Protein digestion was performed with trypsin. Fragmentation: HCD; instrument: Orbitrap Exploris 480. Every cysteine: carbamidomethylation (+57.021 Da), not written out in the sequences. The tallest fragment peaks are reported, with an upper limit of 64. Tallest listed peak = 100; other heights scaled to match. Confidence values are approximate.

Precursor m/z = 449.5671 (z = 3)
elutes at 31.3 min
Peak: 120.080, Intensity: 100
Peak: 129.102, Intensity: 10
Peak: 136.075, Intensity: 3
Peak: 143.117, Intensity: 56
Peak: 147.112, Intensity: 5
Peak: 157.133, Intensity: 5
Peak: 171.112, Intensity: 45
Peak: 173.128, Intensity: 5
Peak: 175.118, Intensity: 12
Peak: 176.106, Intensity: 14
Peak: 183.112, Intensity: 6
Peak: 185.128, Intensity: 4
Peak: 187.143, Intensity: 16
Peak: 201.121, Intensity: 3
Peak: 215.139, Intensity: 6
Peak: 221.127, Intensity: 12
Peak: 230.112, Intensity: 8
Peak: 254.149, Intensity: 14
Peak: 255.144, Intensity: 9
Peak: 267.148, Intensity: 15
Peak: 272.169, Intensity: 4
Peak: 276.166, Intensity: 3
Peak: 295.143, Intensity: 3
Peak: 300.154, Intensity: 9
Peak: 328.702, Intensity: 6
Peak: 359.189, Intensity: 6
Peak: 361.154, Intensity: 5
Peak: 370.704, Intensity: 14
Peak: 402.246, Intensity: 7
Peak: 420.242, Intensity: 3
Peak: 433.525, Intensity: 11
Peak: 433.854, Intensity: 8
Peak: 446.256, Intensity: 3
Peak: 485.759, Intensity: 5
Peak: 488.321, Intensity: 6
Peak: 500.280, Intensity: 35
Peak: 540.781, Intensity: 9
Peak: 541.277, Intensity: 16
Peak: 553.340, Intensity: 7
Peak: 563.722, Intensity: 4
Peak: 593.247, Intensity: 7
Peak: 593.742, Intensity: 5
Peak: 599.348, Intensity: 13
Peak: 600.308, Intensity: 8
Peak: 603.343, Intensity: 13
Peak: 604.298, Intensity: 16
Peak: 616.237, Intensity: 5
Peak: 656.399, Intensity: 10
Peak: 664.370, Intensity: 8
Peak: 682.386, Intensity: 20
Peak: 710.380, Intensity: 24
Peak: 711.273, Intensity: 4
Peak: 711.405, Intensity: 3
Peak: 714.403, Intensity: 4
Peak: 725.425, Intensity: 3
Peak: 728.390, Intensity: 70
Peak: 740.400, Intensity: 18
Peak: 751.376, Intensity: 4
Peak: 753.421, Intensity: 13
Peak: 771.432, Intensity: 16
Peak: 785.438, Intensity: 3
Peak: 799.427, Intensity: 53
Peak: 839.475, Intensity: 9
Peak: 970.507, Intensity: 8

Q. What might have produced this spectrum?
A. FTQMVHDIVTR 99%

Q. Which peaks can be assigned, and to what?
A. F immonium 120.080 | y1 175.118 | a2 221.127 | y2 276.166 | int. TQM 361.154 | y6 2+ 370.704 | y7 2+ 420.242 | y8 2+ 485.759 | y4 488.321 | y9-H2O 2+ 540.781 | y9-NH3 2+ 541.277 | y10 2+ 600.308 | y5 603.343 | y6 740.400 | y7 839.475 | y8 970.507

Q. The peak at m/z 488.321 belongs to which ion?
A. You are looking at y4 at m/z 488.321, which corresponds to the last 4 residues (IVTR), charge 1+.

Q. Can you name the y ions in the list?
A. y1, y2, y4, y5, y6, y7, y8 and y10.

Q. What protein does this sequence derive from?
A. Cleavage and polyadenylation specificity factor subunit 3 (cpsf-3, Q95PY8), residues 223 to 233.

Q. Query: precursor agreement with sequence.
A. The m/z should be 449.5677 in theory, so the error is -1.3 ppm.